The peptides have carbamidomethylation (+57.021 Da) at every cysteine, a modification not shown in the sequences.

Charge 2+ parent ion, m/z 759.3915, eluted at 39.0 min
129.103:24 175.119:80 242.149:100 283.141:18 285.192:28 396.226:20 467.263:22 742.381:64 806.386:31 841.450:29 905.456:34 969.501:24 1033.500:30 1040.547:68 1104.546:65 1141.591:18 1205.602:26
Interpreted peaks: y1 at 175.119, b3 at 242.149, b5-H2O at 396.226, b6-H2O at 467.263, y6-CH4SO at 742.381, y6 at 806.386, y7-CH4SO at 841.450, y7 at 905.456, y8 at 1033.500, y9-CH4SO at 1040.547, y9 at 1104.546, y10-CH4SO at 1141.591, y10 at 1205.602
Matches: {"AGLATAQVNQELM[Oxidation]R": "good", "AGIATAQVNQELM[Oxidation]R": "speculative"}
Formula: C62H108N20O22S | Error: +1.1 ppm | Intensity explained: 86% | Order not shown by the fragments: A1-L3, N9-M13

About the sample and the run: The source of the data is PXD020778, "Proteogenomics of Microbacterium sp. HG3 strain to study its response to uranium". Organism of origin: Microbacterium sp. Experimental condition: strain: HG3. Proteolysis was carried out with trypsin. The mass spectrometer used for acquisition was Q Exactive HF.